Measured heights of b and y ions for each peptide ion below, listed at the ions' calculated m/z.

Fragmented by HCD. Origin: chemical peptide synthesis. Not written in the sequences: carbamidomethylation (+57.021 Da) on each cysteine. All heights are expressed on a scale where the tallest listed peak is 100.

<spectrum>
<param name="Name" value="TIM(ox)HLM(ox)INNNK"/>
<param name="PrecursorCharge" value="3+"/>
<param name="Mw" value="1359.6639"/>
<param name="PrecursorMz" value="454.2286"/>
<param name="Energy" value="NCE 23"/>
<ions>
<pt x="147.113" rel="1" assignment="y1"/>
<pt x="215.139" rel="11" assignment="b2"/>
<pt x="375.199" rel="2" assignment="y3"/>
<pt x="380.180" rel="3" assignment="b6²⁺"/>
<pt x="431.726" rel="2" assignment="y7²⁺"/>
<pt x="489.242" rel="4" assignment="y4"/>
<pt x="499.233" rel="1" assignment="b4"/>
<pt x="500.256" rel="5" assignment="y8²⁺"/>
<pt x="573.773" rel="100" assignment="y9²⁺"/>
<pt x="602.326" rel="5" assignment="y5"/>
<pt x="630.315" rel="18" assignment="y10²⁺"/>
<pt x="749.361" rel="2" assignment="y6"/>
<pt x="759.353" rel="1" assignment="b6"/>
<pt x="862.445" rel="2" assignment="y7"/>
</ions>
</spectrum>

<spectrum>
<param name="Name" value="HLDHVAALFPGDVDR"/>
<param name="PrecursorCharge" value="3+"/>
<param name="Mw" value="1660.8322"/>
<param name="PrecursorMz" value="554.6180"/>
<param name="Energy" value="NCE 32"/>
<ions>
<pt x="175.119" rel="16" assignment="y1"/>
<pt x="251.150" rel="2" assignment="b2"/>
<pt x="252.122" rel="6" assignment="b4²⁺"/>
<pt x="252.624" rel="1" assignment="y4²⁺"/>
<pt x="290.146" rel="1" assignment="y2"/>
<pt x="301.656" rel="20" assignment="b5²⁺"/>
<pt x="329.661" rel="52" assignment="y6²⁺"/>
<pt x="337.174" rel="57" assignment="b6²⁺"/>
<pt x="366.177" rel="3" assignment="b3"/>
<pt x="372.693" rel="100" assignment="b7²⁺"/>
<pt x="389.214" rel="15" assignment="y3"/>
<pt x="403.196" rel="5" assignment="y7²⁺"/>
<pt x="429.235" rel="13" assignment="b8²⁺"/>
<pt x="502.769" rel="2" assignment="b9²⁺"/>
<pt x="503.236" rel="21" assignment="b4"/>
<pt x="504.241" rel="9" assignment="y4"/>
<pt x="561.263" rel="22" assignment="y5"/>
<pt x="602.305" rel="6" assignment="b5"/>
<pt x="658.315" rel="96" assignment="y6"/>
<pt x="673.342" rel="6" assignment="b6"/>
<pt x="744.379" rel="25" assignment="b7"/>
<pt x="805.384" rel="17" assignment="y7"/>
<pt x="857.463" rel="16" assignment="b8"/>
<pt x="918.468" rel="5" assignment="y8"/>
<pt x="989.505" rel="5" assignment="y9"/>
<pt x="1004.531" rel="4" assignment="b9"/>
<pt x="1060.542" rel="4" assignment="y10"/>
</ions>
</spectrum>

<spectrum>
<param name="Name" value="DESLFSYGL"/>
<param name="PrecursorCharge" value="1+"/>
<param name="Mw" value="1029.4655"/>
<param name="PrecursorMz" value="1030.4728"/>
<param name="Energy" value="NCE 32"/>
<ions>
<pt x="132.102" rel="6" assignment="y1"/>
<pt x="189.123" rel="11" assignment="y2"/>
<pt x="245.077" rel="59" assignment="b2"/>
<pt x="332.109" rel="100" assignment="b3"/>
<pt x="352.187" rel="19" assignment="y3"/>
<pt x="445.193" rel="28" assignment="b4"/>
<pt x="586.287" rel="9" assignment="y5"/>
<pt x="592.261" rel="9" assignment="b5"/>
<pt x="679.293" rel="9" assignment="b6"/>
</ions>
</spectrum>

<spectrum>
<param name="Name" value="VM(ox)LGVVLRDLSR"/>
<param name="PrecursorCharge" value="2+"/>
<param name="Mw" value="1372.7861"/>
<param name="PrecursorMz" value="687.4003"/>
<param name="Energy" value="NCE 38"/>
<ions>
<pt x="175.119" rel="68" assignment="y1"/>
<pt x="247.111" rel="18" assignment="b2"/>
<pt x="262.151" rel="9" assignment="y2"/>
<pt x="375.235" rel="100" assignment="y3"/>
<pt x="380.227" rel="2" assignment="y6²⁺"/>
<pt x="417.217" rel="6" assignment="b4"/>
<pt x="429.761" rel="2" assignment="y7²⁺"/>
<pt x="479.296" rel="3" assignment="y8²⁺"/>
<pt x="490.262" rel="15" assignment="y4"/>
<pt x="507.806" rel="7" assignment="y9²⁺"/>
<pt x="564.348" rel="28" assignment="y10²⁺"/>
<pt x="637.866" rel="5" assignment="y11²⁺"/>
<pt x="759.447" rel="2" assignment="y6"/>
<pt x="858.516" rel="8" assignment="y7"/>
<pt x="999.566" rel="9" assignment="b9"/>
<pt x="1014.605" rel="7" assignment="y9"/>
<pt x="1127.690" rel="3" assignment="y10"/>
</ions>
</spectrum>

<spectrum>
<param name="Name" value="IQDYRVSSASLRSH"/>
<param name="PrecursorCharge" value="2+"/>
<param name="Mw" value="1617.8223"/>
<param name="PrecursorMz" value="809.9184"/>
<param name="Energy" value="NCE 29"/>
<ions>
<pt x="156.077" rel="7" assignment="y1"/>
<pt x="242.150" rel="2" assignment="b2"/>
<pt x="243.109" rel="4" assignment="y2"/>
<pt x="357.177" rel="3" assignment="b3"/>
<pt x="399.210" rel="2" assignment="y3"/>
<pt x="512.294" rel="2" assignment="y4"/>
<pt x="550.302" rel="2" assignment="y10²⁺"/>
<pt x="599.326" rel="1" assignment="y5"/>
<pt x="631.834" rel="100" assignment="y11²⁺"/>
<pt x="670.363" rel="2" assignment="y6"/>
<pt x="676.341" rel="5" assignment="b5"/>
<pt x="688.868" rel="16" assignment="b12²⁺"/>
<pt x="689.347" rel="12" assignment="y12²⁺"/>
<pt x="732.384" rel="9" assignment="b13²⁺"/>
<pt x="757.395" rel="2" assignment="y7"/>
<pt x="844.427" rel="7" assignment="y8"/>
<pt x="943.496" rel="7" assignment="y9"/>
<pt x="1020.511" rel="2" assignment="b9"/>
<pt x="1220.627" rel="1" assignment="b11"/>
</ions>
</spectrum>

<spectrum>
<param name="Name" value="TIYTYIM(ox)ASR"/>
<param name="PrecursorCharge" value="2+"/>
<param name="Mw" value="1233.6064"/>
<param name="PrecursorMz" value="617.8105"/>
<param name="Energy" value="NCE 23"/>
<ions>
<pt x="175.119" rel="4" assignment="y1"/>
<pt x="215.139" rel="53" assignment="b2"/>
<pt x="262.151" rel="3" assignment="y2"/>
<pt x="333.188" rel="6" assignment="y3"/>
<pt x="378.202" rel="12" assignment="b3"/>
<pt x="378.689" rel="4" assignment="y6²⁺"/>
<pt x="429.213" rel="1" assignment="y7²⁺"/>
<pt x="479.250" rel="8" assignment="b4"/>
<pt x="480.223" rel="10" assignment="y4"/>
<pt x="510.745" rel="47" assignment="y8²⁺"/>
<pt x="567.287" rel="2" assignment="y9²⁺"/>
<pt x="593.308" rel="23" assignment="y5"/>
<pt x="642.313" rel="3" assignment="b5"/>
<pt x="755.397" rel="1" assignment="b6"/>
<pt x="756.371" rel="30" assignment="y6"/>
<pt x="857.419" rel="36" assignment="y7"/>
<pt x="1020.482" rel="100" assignment="y8"/>
</ions>
</spectrum>

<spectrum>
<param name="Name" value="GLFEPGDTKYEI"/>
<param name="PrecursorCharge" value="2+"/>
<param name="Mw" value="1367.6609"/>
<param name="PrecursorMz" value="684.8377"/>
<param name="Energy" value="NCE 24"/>
<ions>
<pt x="132.102" rel="4" assignment="y1"/>
<pt x="171.113" rel="4" assignment="b2"/>
<pt x="261.145" rel="1" assignment="y2"/>
<pt x="318.181" rel="24" assignment="b3"/>
<pt x="424.208" rel="1" assignment="y3"/>
<pt x="447.224" rel="25" assignment="b4"/>
<pt x="461.729" rel="19" assignment="y8²⁺"/>
<pt x="526.251" rel="2" assignment="y9²⁺"/>
<pt x="544.277" rel="2" assignment="b5"/>
<pt x="552.303" rel="2" assignment="y4"/>
<pt x="599.785" rel="6" assignment="y10²⁺"/>
<pt x="619.290" rel="9" assignment="b11²⁺"/>
<pt x="653.350" rel="3" assignment="y5"/>
<pt x="825.399" rel="4" assignment="y7"/>
<pt x="922.452" rel="100" assignment="y8"/>
<pt x="945.468" rel="1" assignment="b9"/>
<pt x="1051.494" rel="9" assignment="y9"/>
<pt x="1108.531" rel="4" assignment="b10"/>
<pt x="1198.563" rel="3" assignment="y10"/>
<pt x="1237.573" rel="5" assignment="b11"/>
</ions>
</spectrum>

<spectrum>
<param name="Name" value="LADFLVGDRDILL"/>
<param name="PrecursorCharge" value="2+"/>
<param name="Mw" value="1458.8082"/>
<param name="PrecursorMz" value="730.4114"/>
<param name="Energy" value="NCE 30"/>
<ions>
<pt x="132.102" rel="10" assignment="y1"/>
<pt x="185.128" rel="26" assignment="b2"/>
<pt x="245.186" rel="28" assignment="y2"/>
<pt x="300.155" rel="57" assignment="b3"/>
<pt x="447.224" rel="30" assignment="b4"/>
<pt x="551.780" rel="14" assignment="b10²⁺"/>
<pt x="560.308" rel="20" assignment="b5"/>
<pt x="608.322" rel="3" assignment="b11²⁺"/>
<pt x="629.398" rel="10" assignment="y5"/>
<pt x="659.376" rel="6" assignment="b6"/>
<pt x="744.425" rel="9" assignment="y6"/>
<pt x="801.446" rel="100" assignment="y7"/>
<pt x="900.515" rel="93" assignment="y8"/>
<pt x="1013.599" rel="35" assignment="y9"/>
<pt x="1102.553" rel="33" assignment="b10"/>
<pt x="1160.667" rel="15" assignment="y10"/>
<pt x="1215.637" rel="38" assignment="b11"/>
<pt x="1275.694" rel="22" assignment="y11"/>
<pt x="1328.721" rel="6" assignment="b12"/>
<pt x="1346.731" rel="7" assignment="y12"/>
</ions>
</spectrum>